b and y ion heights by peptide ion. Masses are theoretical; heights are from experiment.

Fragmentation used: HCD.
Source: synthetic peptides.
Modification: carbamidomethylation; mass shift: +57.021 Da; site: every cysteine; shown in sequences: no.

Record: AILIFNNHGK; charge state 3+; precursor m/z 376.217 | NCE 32
147.113[6] [y1]
185.128[40] [b2]
204.134[9] [y2]
285.143[2] [y5++]
298.213[3] [b3]
341.193[9] [y3]
358.677[35] [y6++]
415.219[21] [y7++]
455.236[10] [y4]
471.761[62] [y8++]
528.303[2] [y9++]
569.279[30] [y5]
716.347[100] [y6]
829.432[13] [y7]
942.516[1] [y8]

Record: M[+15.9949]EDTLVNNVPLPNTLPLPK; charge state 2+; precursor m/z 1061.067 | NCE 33
147.113[8] [y1]
244.166[54] [y2]
277.085[14] [b2]
392.112[20] [b3]
454.302[51] [y4]
493.160[23] [b4]
567.386[5] [y5]
606.244[13] [b5]
668.434[5] [y6]
705.312[10] [b6]
879.530[41] [y8]
933.398[6] [b8]
992.614[4] [y9]
1032.467[7] [b9]
1089.667[100] [y10]
1188.735[7] [y11]
1302.778[7] [y12]
1416.821[18] [y13]
1515.889[10] [y14]
1628.973[3] [y15]

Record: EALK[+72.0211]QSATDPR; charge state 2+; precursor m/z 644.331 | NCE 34
175.119[10] [y1]
201.087[8] [b2]
272.172[100] [y2]
314.171[1] [b3]
387.199[1] [y3]
488.246[2] [y4]
514.287[2] [b4]
559.283[3] [y5]
642.346[1] [b5]
646.315[17] [y6]
774.374[20] [y7]
800.415[1] [b7]
974.490[9] [y8]
1016.490[1] [b9]
1087.574[4] [y9]

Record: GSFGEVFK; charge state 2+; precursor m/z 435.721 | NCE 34
145.061[18] [b2]
147.113[36] [y1]
292.129[1] [b3]
294.181[75] [y2]
363.695[5] [y6++]
393.250[25] [y3]
522.292[11] [y4]
579.314[100] [y5]
726.382[34] [y6]

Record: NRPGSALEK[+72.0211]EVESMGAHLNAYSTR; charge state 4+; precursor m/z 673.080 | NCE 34
175.119[61] [y1]
271.151[28] [b2]
276.167[4] [y2]
348.693[4] [b7++]
363.199[17] [y3]
413.214[3] [b8++]
481.246[34] [y8++]
512.258[9] [b5]
513.272[22] [b9++]
516.765[5] [y9++]
526.262[17] [y4]
545.275[17] [y10++]
577.794[13] [b10++]
583.295[66] [b6]
597.299[16] [y5]
610.796[25] [y11++]
622.632[3] [b17+++]
627.328[3] [b11++]
654.312[73] [y12++]
665.314[6] [y17+++]
696.379[60] [b7]
711.342[62] [y6]
718.833[59] [y13++]
735.365[13] [b13++]
768.367[54] [y14++]
824.426[61] [y7]
825.421[100] [b8]
829.396[94] [b15++]
832.888[29] [y15++]
932.947[13] [y16++]
933.444[13] [b17++]
961.485[52] [y8]
997.468[4] [y17++]
1025.537[17] [b9]
1032.522[15] [y9]
1154.580[28] [b10]
1220.584[11] [y11]
1307.616[19] [y12]
1436.659[10] [y13]
1535.727[3] [y14]

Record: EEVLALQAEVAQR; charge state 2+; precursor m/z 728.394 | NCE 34
175.119[58] [y1]
259.092[66] [b2]
303.178[8] [y2]
358.161[37] [b3]
374.215[18] [y3]
471.245[8] [b4]
473.283[18] [y4]
542.282[19] [b5]
602.326[20] [y5]
673.363[38] [y6]
801.421[74] [y7]
914.505[79] [y8]
985.543[100] [y9]
1098.627[47] [y10]

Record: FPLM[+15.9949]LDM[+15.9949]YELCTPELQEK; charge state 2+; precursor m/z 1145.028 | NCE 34
147.113[100] [y1]
245.128[42] [b2]
276.155[55] [y2]
358.213[39] [b3]
517.298[31] [y4]
743.393[84] [y6]
844.441[31] [y7]

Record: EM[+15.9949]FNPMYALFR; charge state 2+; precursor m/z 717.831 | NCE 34
175.119[36] [y1]
277.085[13] [b2]
322.187[7] [y2]
424.154[3] [b3]
435.271[6] [y3]
449.236[4] [y7++]
506.309[13] [y4]
538.197[2] [b4]
669.372[19] [y5]
800.412[9] [y6]
897.465[100] [y7]
1011.508[22] [y8]
1158.576[31] [y9]

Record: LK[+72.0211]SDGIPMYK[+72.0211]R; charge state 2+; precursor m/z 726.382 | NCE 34
175.119[10] [y1]
314.207[22] [b2]
375.235[3] [y2]
383.699[1] [y5++]
401.239[5] [b3]
516.266[2] [b4]
538.298[4] [y3]
573.288[5] [b5]
669.339[2] [y4]
686.372[4] [b6]
766.392[100] [y5]
879.476[3] [y6]
936.497[33] [y7]
1051.524[15] [y8]
1138.556[82] [y9]
1338.672[2] [y10]

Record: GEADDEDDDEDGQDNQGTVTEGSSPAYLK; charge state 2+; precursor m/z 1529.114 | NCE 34
423.260[38] [y3]
591.350[100] [y5]
678.382[34] [y6]
822.436[47] [y8]
1052.526[36] [y10]

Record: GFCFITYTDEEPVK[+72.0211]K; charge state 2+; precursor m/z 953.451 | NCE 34
147.113[57] [y1]
205.097[42] [b2]
347.229[82] [y2]
365.128[30] [b3]
543.350[100] [y4]
801.435[12] [y6]
916.462[18] [y7]
1281.621[33] [y10]
1363.551[18] [b11]

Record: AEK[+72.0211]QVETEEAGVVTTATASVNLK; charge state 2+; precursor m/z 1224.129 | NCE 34
147.113[20] [y1]
260.197[20] [y2]
374.240[42] [y3]
401.203[100] [b3]
473.308[19] [y4]
529.262[32] [b4]
560.340[52] [y5]
628.330[48] [b5]
631.377[33] [y6]
732.425[40] [y7]
803.462[28] [y8]
858.420[20] [b7]
904.510[21] [y9]
1005.557[48] [y10]
1104.626[52] [y11]
1260.716[56] [y13]
1331.753[44] [y14]
1460.796[18] [y15]
1819.928[21] [y18]

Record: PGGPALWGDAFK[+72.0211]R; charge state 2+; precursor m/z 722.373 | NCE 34
155.081[9] [b2]
175.119[65] [y1]
212.103[15] [b3]
309.156[3] [b4]
375.235[3] [y2]
380.193[23] [b5]
493.277[16] [b6]
522.303[3] [y3]
593.341[21] [y4]
616.825[2] [y10++]
679.356[2] [b7]
708.367[6] [y5]
765.389[42] [y6]
851.405[100] [b9]
951.468[74] [y7]
1064.552[27] [y8]
1135.589[12] [y9]
1232.642[5] [y10]
1289.664[7] [y11]
1346.685[12] [y12]